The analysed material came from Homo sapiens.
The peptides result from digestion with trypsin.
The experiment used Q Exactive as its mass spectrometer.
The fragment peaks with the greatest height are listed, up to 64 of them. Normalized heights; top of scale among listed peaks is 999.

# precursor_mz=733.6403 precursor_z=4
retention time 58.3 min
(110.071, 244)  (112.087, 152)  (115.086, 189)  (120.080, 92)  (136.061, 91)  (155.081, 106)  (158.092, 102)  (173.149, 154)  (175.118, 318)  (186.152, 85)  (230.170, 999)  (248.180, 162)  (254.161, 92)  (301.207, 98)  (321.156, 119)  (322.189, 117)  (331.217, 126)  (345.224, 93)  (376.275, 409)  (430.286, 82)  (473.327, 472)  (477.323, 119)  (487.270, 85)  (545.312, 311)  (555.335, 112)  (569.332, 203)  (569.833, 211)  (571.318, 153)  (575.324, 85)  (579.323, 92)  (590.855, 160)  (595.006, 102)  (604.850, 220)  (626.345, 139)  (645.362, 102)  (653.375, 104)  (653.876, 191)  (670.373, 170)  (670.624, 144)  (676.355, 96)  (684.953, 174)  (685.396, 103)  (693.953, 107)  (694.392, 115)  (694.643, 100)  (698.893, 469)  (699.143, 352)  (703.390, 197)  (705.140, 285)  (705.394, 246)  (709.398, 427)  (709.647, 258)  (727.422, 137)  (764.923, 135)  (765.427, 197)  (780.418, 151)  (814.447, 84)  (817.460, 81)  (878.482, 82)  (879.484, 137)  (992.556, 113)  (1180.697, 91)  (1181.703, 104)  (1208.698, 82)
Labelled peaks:
| m/z | ion |
|---|---|
| 175.118 | y1 +R |
| 345.224 | y3 +GL |
| 571.318 | y5 +PE |
| 727.422 | y6 +R |
| 487.270 | b3 +(+229.16)-EAG |
| 322.189 | b4^2+ +R |
| 569.332 | b9^2+ |
| 1208.698 | b10 +A |
| 604.850 | b10^2+ |
| 653.375 | b11^2+ +P |
| 158.092 | y1-NH3 |
| 626.345 | b4-NH3 |
| 780.418 | b6-NH3 |
| 879.484 | b7-NH3 |
| 764.923 | b14-H3PO4^2+ |
| 331.217 | a1 |
| 1180.697 | a10 |
| 579.323 | int(PRPLD) |
| 112.087 | immonium R-NH3 |
| 230.170 | intact tag |
| 569.833 | b9^2+ iso1 |
| 765.427 | b14-H3PO4^2+ iso1 |
| 1181.703 | a10 iso1 |
Sequence: (+229.16)-EAGRPGVLQAPPGS(+79.97)PRPLDRPEGLR - probable, 85%
PTMs: a TMT 6/10/11-plex tag on the N-terminus and phosphorylation on S14
Chemical formula: C121[13C]4H209N39[15N]O39P
Monoisotopic mass: 2930.5443 Da
Mass error: -4.2 ppm
Backbone bonds with an ion: 9 of 24
Protein match: Trinucleotide repeat-containing gene 18 protein (TNRC18, O15417)
Protein positions: 403-427
Protein's organism: Homo sapiens
Precursor neutral mass: 2930.532 Da